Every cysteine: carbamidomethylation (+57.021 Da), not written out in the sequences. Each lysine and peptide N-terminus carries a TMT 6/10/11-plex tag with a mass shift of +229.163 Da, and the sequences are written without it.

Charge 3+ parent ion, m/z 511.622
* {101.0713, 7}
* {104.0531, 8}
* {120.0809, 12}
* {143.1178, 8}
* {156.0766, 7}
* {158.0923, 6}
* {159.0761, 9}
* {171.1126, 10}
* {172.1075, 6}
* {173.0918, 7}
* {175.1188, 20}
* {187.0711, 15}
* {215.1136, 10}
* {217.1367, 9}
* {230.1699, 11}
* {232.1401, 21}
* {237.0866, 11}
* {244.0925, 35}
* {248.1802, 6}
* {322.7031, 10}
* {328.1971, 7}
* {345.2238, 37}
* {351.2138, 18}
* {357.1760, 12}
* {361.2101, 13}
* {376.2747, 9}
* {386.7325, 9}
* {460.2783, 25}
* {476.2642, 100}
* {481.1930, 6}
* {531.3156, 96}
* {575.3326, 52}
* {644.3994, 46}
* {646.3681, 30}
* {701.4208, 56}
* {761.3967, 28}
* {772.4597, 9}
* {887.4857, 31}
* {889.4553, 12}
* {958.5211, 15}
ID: MVALGADAVMIGR
Confidence in the match: 99%
Calculated monoisotopic mass: 1531.8417 Da | Cleavages seen: 12 of 12 | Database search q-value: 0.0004 | Taxon: Oceanidesulfovibrio marinus
Peak annotations: 476.2642 [y4], 531.3156 [b3], 701.4208 [b5], 575.3326 [y5], 644.3994 [b4], 345.2238 [y3], 244.0925 [GAD internal], 887.4857 [b7], 646.3681 [y6], 761.3967 [y7], 460.2783 [b2], 232.1401 [y2], 175.1188 [y1], 187.0711 [AD internal], 958.5211 [b8], 361.2101 [b1], 357.1760 [LGAD internal], 889.4553 [y9], 230.1699 [intact tag], 215.1136 [y2-17], 171.1126 [VA internal], 772.4597 [b6], 159.0761 [AD-28 internal], 143.1178 [VA-28 internal], 104.0531 [Imm-M], 328.1971 [y3-17], 158.0923 [y1-17]

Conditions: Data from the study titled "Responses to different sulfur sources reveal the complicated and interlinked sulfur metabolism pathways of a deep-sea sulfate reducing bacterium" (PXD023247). Origin (species): Oceanidesulfovibrio marinus. A sulfate-reducing bacterium isolated from deep-sea cold seep sediment was grown in sulfate-reducing medium with different added sulfur sources (sulfate, thiosulfate, sulfite, sulfide) or incubated in situ at a cold seep versus the laboratory, and its proteome was compared by TMT-labelled quantitative proteomics. The runs are high-pH reverse-phase fractions of a pooled TMT-labelled peptide mixture. Sample details: run type: fraction series; strain: CS1; material: cells. The peptides result from digestion with trypsin. Run on Q Exactive Plus, fragmented with HCD.